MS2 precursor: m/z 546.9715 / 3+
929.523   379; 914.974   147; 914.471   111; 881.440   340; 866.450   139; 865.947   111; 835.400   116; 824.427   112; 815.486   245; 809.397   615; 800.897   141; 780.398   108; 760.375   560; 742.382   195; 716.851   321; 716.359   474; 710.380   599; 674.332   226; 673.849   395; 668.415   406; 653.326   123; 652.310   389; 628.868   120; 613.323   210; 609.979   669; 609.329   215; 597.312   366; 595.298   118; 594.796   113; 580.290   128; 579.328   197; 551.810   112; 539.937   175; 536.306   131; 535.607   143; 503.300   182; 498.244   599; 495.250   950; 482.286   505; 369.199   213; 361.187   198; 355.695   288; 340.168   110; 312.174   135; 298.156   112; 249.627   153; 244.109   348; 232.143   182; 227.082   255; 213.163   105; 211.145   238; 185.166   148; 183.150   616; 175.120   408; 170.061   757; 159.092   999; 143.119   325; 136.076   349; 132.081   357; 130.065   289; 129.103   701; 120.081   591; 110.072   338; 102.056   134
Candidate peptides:
1) VRVLAEFNPMLGHR, 0.99
Modified residues: none | Precursor mass error: +6.2 ppm | Intensity explained: 23% | Bond coverage: 8 of 13 | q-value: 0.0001
Ion assignments:
m/z 102.056: imm(E)
m/z 110.072: imm(H)
m/z 120.081: imm(F)
m/z 175.120: y1
m/z 312.174: y2
m/z 355.695: y6++
m/z 369.199: y3
m/z 482.286: y4
m/z 613.323: y5
m/z 668.415: b6
m/z 710.380: y6
m/z 815.486: b7
m/z 824.427: y7
m/z 929.523: b8
Likely also present: WGLPIWKDENGKYVHEGR (4+, m/z 546.78): y2 232.143, b2 244.109, y3 361.187, y4 498.244, y5 597.312, y6 760.375

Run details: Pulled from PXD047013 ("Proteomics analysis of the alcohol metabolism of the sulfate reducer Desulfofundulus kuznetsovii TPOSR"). The sample originates from Desulfofundulus sp. TPOSR. The sample: strain: TPOSR (DSM 110707); genome: GCF_011393055.1; material: cells; treatment: lactate (20 mM) as electron donor; time: mid-exponential phase. For digestion, trypsin was used. Note that the data were acquired on Orbitrap Exploris 480 with HCD fragmentation.